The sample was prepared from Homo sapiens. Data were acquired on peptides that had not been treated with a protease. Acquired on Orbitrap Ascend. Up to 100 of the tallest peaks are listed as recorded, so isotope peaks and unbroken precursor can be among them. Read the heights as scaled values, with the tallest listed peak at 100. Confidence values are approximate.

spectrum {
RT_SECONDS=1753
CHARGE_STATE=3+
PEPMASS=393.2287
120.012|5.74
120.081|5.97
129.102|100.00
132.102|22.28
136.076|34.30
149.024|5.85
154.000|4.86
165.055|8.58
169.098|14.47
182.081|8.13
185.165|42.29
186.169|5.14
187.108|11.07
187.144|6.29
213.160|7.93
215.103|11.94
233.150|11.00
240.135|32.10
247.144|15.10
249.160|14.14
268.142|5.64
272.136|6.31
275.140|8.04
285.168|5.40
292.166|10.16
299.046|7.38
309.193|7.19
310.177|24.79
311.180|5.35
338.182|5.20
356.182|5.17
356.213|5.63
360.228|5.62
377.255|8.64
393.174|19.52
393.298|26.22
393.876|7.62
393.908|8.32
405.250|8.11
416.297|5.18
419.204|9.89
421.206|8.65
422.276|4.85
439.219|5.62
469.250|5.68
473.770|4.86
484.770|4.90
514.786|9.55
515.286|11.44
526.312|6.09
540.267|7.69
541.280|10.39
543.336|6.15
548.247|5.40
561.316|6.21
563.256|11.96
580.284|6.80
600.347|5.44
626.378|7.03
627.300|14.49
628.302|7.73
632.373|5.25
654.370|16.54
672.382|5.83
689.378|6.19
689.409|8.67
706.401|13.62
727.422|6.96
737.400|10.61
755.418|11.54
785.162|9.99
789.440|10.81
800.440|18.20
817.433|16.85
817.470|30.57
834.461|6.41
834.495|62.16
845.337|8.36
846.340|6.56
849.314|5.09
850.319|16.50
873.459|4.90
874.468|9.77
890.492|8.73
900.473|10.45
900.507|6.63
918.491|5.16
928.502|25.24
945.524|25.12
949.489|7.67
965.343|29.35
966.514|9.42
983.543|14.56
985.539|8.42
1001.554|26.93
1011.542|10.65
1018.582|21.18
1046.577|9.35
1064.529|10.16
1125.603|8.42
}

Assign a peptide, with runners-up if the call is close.
#1 KYIQRQQTI - 99%

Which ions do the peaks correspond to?
y1 132.102, y2 233.150, b2 292.166, b3 405.250, b5 689.409, b6 817.470, b7 945.524, b8 1046.577, y6-H2O 755.418, b2-NH3 275.140, b5-NH3 672.382, b6-NH3 800.440, b7-NH3 928.502, b8-H2O^2 514.786, a3 377.255, a8 1018.582, int IQRQ 526.312, int YIQR 561.316, immonium Y 136.076, b8-H2O^2 iso1 515.286

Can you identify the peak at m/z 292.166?
The annotation at m/z 292.166 is b2, which stands for the first 2 residues (KY), charge 1+.

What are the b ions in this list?
b2, b3, b5, b6, b7 and b8.